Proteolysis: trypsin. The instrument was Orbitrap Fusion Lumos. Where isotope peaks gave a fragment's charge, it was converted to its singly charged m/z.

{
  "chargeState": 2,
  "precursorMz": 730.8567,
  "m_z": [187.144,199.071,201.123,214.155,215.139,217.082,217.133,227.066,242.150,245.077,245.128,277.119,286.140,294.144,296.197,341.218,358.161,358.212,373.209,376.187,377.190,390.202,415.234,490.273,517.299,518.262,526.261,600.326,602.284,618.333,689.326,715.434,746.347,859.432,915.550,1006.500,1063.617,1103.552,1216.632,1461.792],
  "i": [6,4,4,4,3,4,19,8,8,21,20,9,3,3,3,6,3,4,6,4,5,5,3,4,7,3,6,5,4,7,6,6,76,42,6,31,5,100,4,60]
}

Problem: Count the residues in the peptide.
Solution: Peptide length = 12 residues.

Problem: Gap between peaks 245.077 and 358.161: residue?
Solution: The observed gap, 113.084, agrees with the residue mass of leucine or isoleucine (L/I), 113.084.

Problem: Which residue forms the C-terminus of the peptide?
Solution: Residue: arginine (R).

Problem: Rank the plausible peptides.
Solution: EDLPFIGYTYSR
Confidence in the match: 0.99
Could also be: none

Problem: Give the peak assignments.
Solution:
1103.552  y9
746.347  y6
859.432  y7
1006.500  y8
245.077  b2
245.128  internal-PF
217.133  internal-PF-CO
227.066  b2-H2O
689.326  y5
526.261  y4
217.082  a2
1216.632  y10
358.212  internal-LPF
602.284  b5
415.234  internal-PFIG
358.161  b3

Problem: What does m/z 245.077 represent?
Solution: It is b2 at m/z 245.077: the first 2 residues (ED), charge 1+.